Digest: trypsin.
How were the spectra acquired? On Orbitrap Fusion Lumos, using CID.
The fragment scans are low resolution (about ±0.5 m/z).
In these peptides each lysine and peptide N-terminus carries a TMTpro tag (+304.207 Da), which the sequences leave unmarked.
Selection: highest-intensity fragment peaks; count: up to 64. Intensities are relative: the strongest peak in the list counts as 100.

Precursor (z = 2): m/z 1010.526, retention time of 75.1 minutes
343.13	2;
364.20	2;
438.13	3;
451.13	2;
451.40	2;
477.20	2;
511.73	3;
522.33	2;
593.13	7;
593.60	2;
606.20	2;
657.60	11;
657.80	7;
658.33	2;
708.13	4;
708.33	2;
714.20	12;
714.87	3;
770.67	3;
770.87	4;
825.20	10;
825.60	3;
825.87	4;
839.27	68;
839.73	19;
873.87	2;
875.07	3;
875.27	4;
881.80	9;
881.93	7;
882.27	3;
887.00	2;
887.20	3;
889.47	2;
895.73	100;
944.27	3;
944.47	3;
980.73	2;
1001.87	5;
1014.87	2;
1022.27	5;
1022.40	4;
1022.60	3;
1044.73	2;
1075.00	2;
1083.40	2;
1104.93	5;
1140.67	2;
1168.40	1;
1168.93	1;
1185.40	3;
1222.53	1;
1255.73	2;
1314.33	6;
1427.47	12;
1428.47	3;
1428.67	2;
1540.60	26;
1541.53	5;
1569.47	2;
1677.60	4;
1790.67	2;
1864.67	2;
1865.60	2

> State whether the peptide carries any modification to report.
The answer is no.

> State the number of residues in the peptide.
Its length is 14 residues.

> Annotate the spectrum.
y3 343.13, y5 593.13, b5 875.27, b6 1022.27, b7 1185.40, b8 1314.33, b9 1427.47, b10 1540.60, b11 1677.60, b11++ 839.27, b12 1790.67, b12++ 895.73, b13++ 944.27, b9 M+1 1428.47, b10 M+1 1541.53

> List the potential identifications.
EQQNAFYEILHLPN - 99%

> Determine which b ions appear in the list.
b5, b6, b7, b8, b9, b10, b11, b12 and b13.

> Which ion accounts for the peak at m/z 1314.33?
That peak, m/z 1314.33, is b8: the first 8 residues (EQQNAFYE), charge 1+.